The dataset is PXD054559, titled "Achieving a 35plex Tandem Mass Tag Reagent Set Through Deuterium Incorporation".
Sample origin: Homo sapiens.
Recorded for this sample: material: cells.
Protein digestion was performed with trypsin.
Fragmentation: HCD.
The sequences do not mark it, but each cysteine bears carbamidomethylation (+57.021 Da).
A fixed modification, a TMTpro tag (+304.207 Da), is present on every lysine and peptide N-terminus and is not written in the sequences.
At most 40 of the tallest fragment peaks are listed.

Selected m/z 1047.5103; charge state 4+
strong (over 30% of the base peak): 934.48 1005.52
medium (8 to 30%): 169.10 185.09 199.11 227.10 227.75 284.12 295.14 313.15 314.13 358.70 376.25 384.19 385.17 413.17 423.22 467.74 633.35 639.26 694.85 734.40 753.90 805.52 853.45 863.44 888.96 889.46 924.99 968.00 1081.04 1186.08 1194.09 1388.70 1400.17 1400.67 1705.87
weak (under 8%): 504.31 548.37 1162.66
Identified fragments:
548.37	y2 +PK
805.52	y4 +TR
1162.66	y7 +NQD
753.90	y10 2+ +SQE
1705.87	y12 +AQ
853.45	y12 2+
888.96	y13 2+ +A
968.00	y15 2+ +SA
1081.04	y17 2+ +PE
1194.09	y19 2+ +PE
1400.17	y23 2+
376.25	b1 +A
504.31	b2 +Q
633.35	b3 +E
734.40	b4 +T
863.44	b5 +E
934.48	b6 +A
1005.52	b7 +A
1388.70	b11
169.10	AP internal
185.09	PS internal
199.11	EP-CO internal
227.10	EP internal
284.12	PAD internal
295.14	PSQ-H2O internal
313.15	PSQ internal
314.13	PES internal
384.19	APSQ internal
385.17	PESA internal
413.17	PADE internal
639.26	PADEPE internal
889.46	y13 2+ 13C
1400.67	y23 2+ 13C
Putative IDs:
1. AQETEAAPSQAPADEPEPESAAAQSQENQDTRPK, 0.99
Mods: only the fixed ones | Monoisotopic mass: 4186.0184 Da | Backbone bonds with an ion: 17 of 33 | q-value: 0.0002